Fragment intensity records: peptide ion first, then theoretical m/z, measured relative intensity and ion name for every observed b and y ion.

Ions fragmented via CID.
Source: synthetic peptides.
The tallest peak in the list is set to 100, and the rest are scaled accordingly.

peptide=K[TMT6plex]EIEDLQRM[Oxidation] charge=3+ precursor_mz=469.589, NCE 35
166.053 15 y1
225.610 2 y3++
244.158 6 b2++
282.152 9 y4++
300.700 15 b3++
322.154 42 y2
339.666 28 y5++
365.221 66 b4++
404.187 43 y6++
422.734 40 b5++
450.213 81 y3
479.276 42 b6++
487.308 62 b2
525.250 2 y8++
543.306 43 b7++
563.297 19 y4
600.392 40 b3
621.356 100 b8++
678.324 49 y5
729.434 15 b4
807.367 15 y6
844.461 9 b5

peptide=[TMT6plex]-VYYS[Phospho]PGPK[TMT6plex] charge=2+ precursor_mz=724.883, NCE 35
329.239 15 b1
376.276 17 y1
473.328 18 y2
479.236 1 y6++
492.302 17 b2
530.350 5 y3
560.768 5 y7++
627.403 100 y4
655.365 16 b3
794.401 4 y5
822.364 3 b4
919.416 1 b5
957.464 2 y6
976.438 8 b6
1073.491 3 b7
1120.528 2 y7

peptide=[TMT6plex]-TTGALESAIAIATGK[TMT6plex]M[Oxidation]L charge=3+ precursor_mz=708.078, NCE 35
433.254 3 y6++
489.796 10 y7++
525.315 3 y8++
560.324 8 b4
617.376 8 y10++
636.395 21 y3
660.892 5 y11++
693.417 100 y4
794.464 27 y5
802.451 3 b6
817.473 2 y14++
865.501 11 y6
896.508 3 y16++
922.548 52 b15++
960.520 16 b8
978.586 6 y7
1049.623 3 y8
1073.604 5 b9
1144.641 17 b10
1257.725 8 b11
1328.762 2 b12

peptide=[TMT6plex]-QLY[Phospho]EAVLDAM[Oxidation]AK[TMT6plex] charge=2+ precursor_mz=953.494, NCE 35
358.229 15 b1
376.276 20 y1
447.313 12 y2
471.313 10 b2
594.348 6 y3
665.385 54 y4
714.343 11 b3
780.412 22 y5
843.385 25 b4
893.496 32 y6
914.422 21 b5
992.565 10 y7
1013.491 41 b6
1063.602 12 y8
1126.575 30 b7
1192.645 7 y9
1241.602 100 b8
1312.639 10 b9
1435.674 6 y10
1459.674 7 b10
1530.711 10 b11
1548.758 13 y11

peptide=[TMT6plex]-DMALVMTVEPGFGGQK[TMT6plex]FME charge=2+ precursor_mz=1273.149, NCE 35
476.238 9 b2
547.275 17 b3
660.359 27 b4
663.839 1 y10++
759.427 36 b5
783.427 4 y4
828.419 1 y13++
890.468 25 b6
893.939 2 y14++
911.486 3 y5
943.473 1 y15++
968.507 3 y6
991.515 17 b7
1025.529 13 y7
1035.534 1 y17++
1060.568 9 b16++
1090.584 12 b8
1101.054 2 y18++
1134.102 11 b17++
1172.597 4 y8
1199.622 21 b18++
1219.626 78 b9
1229.619 8 y9
1316.679 1 b10
1326.671 100 y10
1373.701 1 b11
1455.714 32 y11
1520.769 3 b12
1554.782 10 y12
1577.791 1 b13
1634.812 1 b14
1655.830 19 y13
1762.871 1 b15
1786.871 20 y14
1885.939 7 y15
1999.023 3 y16

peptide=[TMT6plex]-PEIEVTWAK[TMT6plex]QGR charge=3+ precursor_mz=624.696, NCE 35
232.140 2 y2
359.232 10 y4++
360.199 7 y3
394.751 10 y5++
456.266 44 b2
487.790 15 y6++
538.314 46 y7++
569.350 24 b3
587.848 100 y8++
652.370 12 y9++
698.392 71 b4
708.912 51 y10++
717.457 15 y4
756.945 32 b9++
773.433 17 y11++
788.494 17 y5
797.461 32 b5
820.974 15 b10++
849.485 88 b11++
898.508 24 b6
974.573 10 y6
1075.621 15 y7
1155.625 2 b8
1174.689 5 y8
1303.732 5 y9

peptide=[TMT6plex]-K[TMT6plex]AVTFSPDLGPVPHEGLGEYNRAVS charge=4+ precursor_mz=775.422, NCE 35
329.736 2 b2++
379.270 7 b3++
429.794 6 b4++
432.257 1 y4
503.328 7 b5++
504.759 2 y9++
509.923 1 y14+++
533.270 2 y10++
542.274 1 y15+++
546.299 17 y5
561.281 1 y16+++
587.428 7 b1
595.371 2 b7++
597.791 4 y11++
635.705 12 b14+++
637.318 7 y18+++
652.884 70 b8++
658.465 2 b2
666.321 15 y12++
669.669 7 y19+++
678.719 21 b15+++
697.726 21 b16+++
698.680 13 y20+++
709.363 34 y6
714.847 65 y13++
735.421 17 b17+++
737.937 100 b10++
747.703 30 y21+++
754.428 24 b18+++
757.534 28 b3
764.381 4 y14++
786.464 16 b11++
797.442 12 b19+++
812.908 4 y15++
814.408 2 y23+++
835.998 88 b12++
838.405 9 y7
841.418 22 y16++
851.797 2 b20+++
858.581 2 b4
889.811 5 b21+++
895.427 23 y8
897.960 20 y17++
953.054 2 b14++
955.474 4 y18++
965.524 5 b23+++
998.547 2 b24+++
1004.000 12 y19++
1005.650 7 b5
1008.511 6 y9
1017.575 7 b15++
1047.516 5 y20++
1065.532 27 y10
1092.682 9 b6
1102.628 1 b17++
1121.050 2 y21++
1171.574 4 y22++
1194.575 17 y11
1195.660 11 b19++
1304.761 2 b8
1331.634 4 y12
1428.687 13 y13
1474.867 1 b10

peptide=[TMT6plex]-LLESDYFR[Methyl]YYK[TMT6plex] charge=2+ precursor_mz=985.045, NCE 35
343.254 20 b1
376.276 16 y1
456.338 21 b2
510.297 2 y5++
539.339 13 y2
585.381 31 b3
591.829 72 y6++
634.348 4 b8++
649.343 3 y7++
672.413 9 b4
692.859 38 y8++
702.402 35 y3
715.880 7 b9++
757.380 5 y9++
787.440 100 b5
797.411 10 b10++
813.922 11 y10++
872.519 12 y4
950.503 15 b6
1019.588 8 y5
1097.572 10 b7
1182.651 95 y6
1267.688 8 b8
1297.678 10 y7
1384.710 30 y8
1430.752 4 b9
1513.752 20 y9
1593.815 8 b10
1626.837 22 y10

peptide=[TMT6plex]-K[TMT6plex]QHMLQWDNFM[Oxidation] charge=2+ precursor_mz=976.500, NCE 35
313.122 1 y2
427.165 4 y3
542.192 1 y4
548.839 6 b5++
587.428 8 b1
612.868 24 b6++
705.908 9 b7++
715.487 7 b2
728.271 5 y5
763.421 100 b8++
820.443 29 b9++
852.546 12 b3
856.329 3 y6
893.977 49 b10++
983.586 7 b4
1096.670 15 b5
1224.729 16 b6
1237.513 2 y9
1365.571 1 y10
1410.808 3 b7
1525.835 3 b8

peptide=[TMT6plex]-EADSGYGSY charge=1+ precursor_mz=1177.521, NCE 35
359.213 9 b1
430.250 12 b2
545.277 100 b3
546.219 2 y5
632.309 20 b4
633.251 2 y6
689.330 39 b5
819.316 2 y8
852.394 69 b6
909.415 42 b7
996.447 62 b8